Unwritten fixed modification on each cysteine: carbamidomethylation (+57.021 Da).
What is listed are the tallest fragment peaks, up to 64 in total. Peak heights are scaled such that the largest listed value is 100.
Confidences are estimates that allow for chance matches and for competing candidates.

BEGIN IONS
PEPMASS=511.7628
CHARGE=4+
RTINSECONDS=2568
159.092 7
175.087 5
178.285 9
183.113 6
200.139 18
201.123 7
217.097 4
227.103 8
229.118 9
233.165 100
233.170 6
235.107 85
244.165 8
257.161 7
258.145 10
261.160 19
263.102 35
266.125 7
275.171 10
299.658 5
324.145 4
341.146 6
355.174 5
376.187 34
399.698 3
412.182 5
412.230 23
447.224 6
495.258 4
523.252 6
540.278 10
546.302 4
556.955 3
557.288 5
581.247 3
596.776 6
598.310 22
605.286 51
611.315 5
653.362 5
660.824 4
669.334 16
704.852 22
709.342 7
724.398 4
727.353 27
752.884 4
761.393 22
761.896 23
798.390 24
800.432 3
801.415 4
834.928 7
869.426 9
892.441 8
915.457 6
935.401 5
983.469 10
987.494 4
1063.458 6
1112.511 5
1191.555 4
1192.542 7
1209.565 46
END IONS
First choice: FLDFLAKPENAAEWHQK
Chance of being right: 0.99
Mods: none; Formula: C96H138N24O26; Precursor error: +0.3 ppm; Backbone bonds with an ion: 14 of 16; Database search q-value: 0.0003; Source protein: sn-glycerol-3-phosphate-binding periplasmic protein UgpB (ugpB, P0AG81); Residues: 327-343; Protein's organism: Escherichia coli; Order not fixed by the main ion series: F1-L2, Q16-K17
Fragment matches:
275.17 y2 +QK
412.23 y3 +H
598.31 y4 +W
299.66 y4++
727.35 y5 +E
798.39 y6 +A
399.70 y6++
869.43 y7 +A
983.47 y8 +N
1112.51 y9 +E
1209.57 y10 +P
605.29 y10++
669.33 y11++ +K
704.85 y12++ +A
761.39 y13++ +L
834.93 y14++ +F
556.96 y14+++
892.44 y15++ +D
261.16 b2 +FL
376.19 b3 +D
523.25 b4 +F
257.16 y2-H2O
258.15 y2-NH3
709.34 y5-H2O
355.17 y5-H2O++
1191.56 y10-H2O
1192.54 y10-NH3
596.78 y10-NH3++
660.82 y11-NH3++
752.88 y13-NH3++
233.17 a2
495.26 a4
200.14 int AK
201.12 int LD-CO
227.10 int PE
229.12 int LD
235.11 int DF-CO
263.10 int DF
266.13 int HQ
324.15 int WH
341.15 int PEN
412.18 int PENA
447.22 int DFLA
581.25 int EWHQ
159.09 W immonium
557.29 y14+++ M+1
761.90 y13++ M+1

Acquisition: Species of origin: Escherichia coli. Experimental condition: run type: fraction series; strain: K12; material: affinity pull-down eluate from cell lysate; genotype: SPA-tagged yacL; treatment: anti-FLAG pull-down, bait YacL; extract: sulfo-SDA crosslinked tryptic peptides, peptide size exclusion fraction; fraction: SEC fraction 08. Enzyme used for proteolysis: trypsin. Spectrometer: Orbitrap Fusion Lumos.